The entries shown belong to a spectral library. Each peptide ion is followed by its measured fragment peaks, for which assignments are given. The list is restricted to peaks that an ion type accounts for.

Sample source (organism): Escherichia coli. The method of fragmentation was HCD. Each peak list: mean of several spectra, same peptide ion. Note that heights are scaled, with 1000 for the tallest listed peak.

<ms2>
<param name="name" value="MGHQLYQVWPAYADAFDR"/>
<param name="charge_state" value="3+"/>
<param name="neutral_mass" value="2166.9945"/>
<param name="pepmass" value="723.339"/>
<mz>1025.467 159.092 175.119 101.071 858.388 957.460 857.377 508.251 928.414 136.076 694.314 120.081 567.270 730.332 623.277 110.072 513.237 454.187 258.109 1211.546 332.160 429.700 326.129 940.440 1143.538</mz>
<I>1000 991 480 380 337 304 282 277 232 198 155 136 134 130 114 113 112 101 86 70 63 63 53 51 46</I>
<ann>"y9+" "immonium W" "y1+" "immonium Q" "b7+" "b8+" "y7+" "y4+" "y8+" "immonium Y" "y6+" "immonium F" "b5+" "b6+" "y5+" "immonium H" "y9++" "b4+" "int(ADA)" "y10+" "int(PAY)" "b7++" "b3+" "b8-NH3+" "b9+"</ann>
</ms2>
Chance of being right: 0.99

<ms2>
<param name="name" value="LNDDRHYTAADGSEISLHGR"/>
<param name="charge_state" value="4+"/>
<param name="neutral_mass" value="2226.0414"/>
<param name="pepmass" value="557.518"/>
<mz>569.315 369.199 482.284 682.400 232.140 773.331 699.804 751.347 764.326 665.292 636.782 185.103 175.119 708.808 508.233 285.161 543.750 955.494 811.441 579.271 1070.520 341.703 571.285 535.762 499.229 457.710 898.472 376.178 478.256 914.410 534.746 173.092 241.645 1141.562 228.134 614.292 606.803 352.172 199.071 657.326 217.082 244.093 211.108 338.183 200.139 187.071</mz>
<I>1000 496 288 273 245 236 213 207 168 165 158 148 141 140 124 121 116 110 104 102 102 85 84 82 81 72 69 68 66 65 64 60 60 60 59 52 52 51 49 49 41 40 34 30 29 29</I>
<ann>"y5+" "y3+" "y4+" "y6+" "y2+" "b14++" "b13-H2O++" "b6+" "b14-H2O++" "b12++" "b11++" "y3++" "y1+" "b13++" "b8++" "y5++" "b9++" "y9+" "y7+" "b10++" "y10+" "y6++" "y11++" "y10++" "b8-H2O++" "b7++" "y8+" "b6++" "y9++" "b7+" "b9-H2O++" "int(TA)" "y4++" "y11+" "b2+" "b5+" "y12++" "y3-NH3+" "int(SE-H2O)" "y13++" "int(SE)" "int(ADG)" "b2-NH3+" "int(SLH)" "a2+" "int(AD)"</ann>
</ms2>
Chance of being right: 0.99

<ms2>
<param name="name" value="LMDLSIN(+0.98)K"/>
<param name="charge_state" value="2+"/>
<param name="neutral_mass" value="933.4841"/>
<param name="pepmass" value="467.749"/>
<mz>86.097 217.137 262.139 690.367 821.407 129.102 462.255 147.113 575.340 375.225 360.158 245.133 104.053 244.129 84.081 247.074 130.086 245.112 447.190 357.213 542.264</mz>
<I>1000 504 350 294 145 110 106 85 85 84 78 70 66 60 58 36 34 26 26 15 14</I>
<ann>"immonium L/I" "a2+" "y2+" "y6+" "y7+" "y1-H2O+" "y4+" "y1+" "y5+" "y3+" "b3+" "b2+" "immonium M" "y2-H2O+" "immonium K-NH3" "int(MD)" "y1-NH3+" "y2-NH3+" "int(MDLS)" "y3-H2O+" "b5-H2O+"</ann>
</ms2>
Chance of being right: 0.99

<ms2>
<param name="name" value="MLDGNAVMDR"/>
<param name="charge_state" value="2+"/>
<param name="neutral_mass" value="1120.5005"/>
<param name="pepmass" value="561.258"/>
<mz>217.137 175.119 104.053 877.382 86.097 762.355 520.254 245.132 421.186 591.291 201.123 158.092 990.466 143.118 705.333 358.135 229.118 360.158 287.098 860.359 404.159 112.087 273.119 87.056 290.145 157.108 171.113 859.369</mz>
<I>1000 606 461 456 311 242 125 123 109 102 88 87 66 54 46 45 44 37 32 29 29 27 25 23 23 17 16 14</I>
<ann>"a2+" "y1+" "immonium M" "y8+" "immonium L/I" "y7+" "y4+" "b2+" "y3+" "y5+" "int(LD-CO)" "y1-NH3+" "y9+" "int(AV-CO)" "y6+" "int(DGNA)" "int(LD)" "b3+" "int(DGN)" "y8-NH3+" "y3-NH3+" "immonium R-NH3" "y2-NH3+" "immonium N" "y2+" "y1-H2O+" "int(AV)" "y8-H2O+"</ann>
</ms2>
Chance of being right: 0.99

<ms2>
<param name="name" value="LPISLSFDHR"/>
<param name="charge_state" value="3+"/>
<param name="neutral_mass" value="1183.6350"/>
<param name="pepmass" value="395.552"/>
<mz>312.178 183.149 120.081 661.305 861.421 175.119 211.144 298.176 427.205 774.389 574.273 357.858 431.214 331.156 280.165 156.593 287.640 294.167 974.504 393.251 387.699 843.410 643.295 411.260 158.093 295.151 288.154 214.107 498.291 644.289</mz>
<I>1000 695 429 420 351 328 184 135 129 118 117 107 106 96 74 69 64 56 50 49 47 40 40 39 37 37 32 31 30 30</I>
<ann>"y2+" "a2+" "immonium F" "y5+" "y7+" "y1+" "b2+" "int(PIS)" "y3+" "y6+" "y4+" "y9+++" "y7++" "y5++" "int(PIS-H2O)" "y2++" "y4++" "y2-H2O+" "y8+" "b4-H2O+" "y6++" "y7-H2O+" "y5-H2O+" "b4+" "y1-NH3+" "y2-NH3+" "int(SLS)" "y3++" "int(PISLS)" "y5-H2O+ iso1"</ann>
</ms2>
Chance of being right: 0.99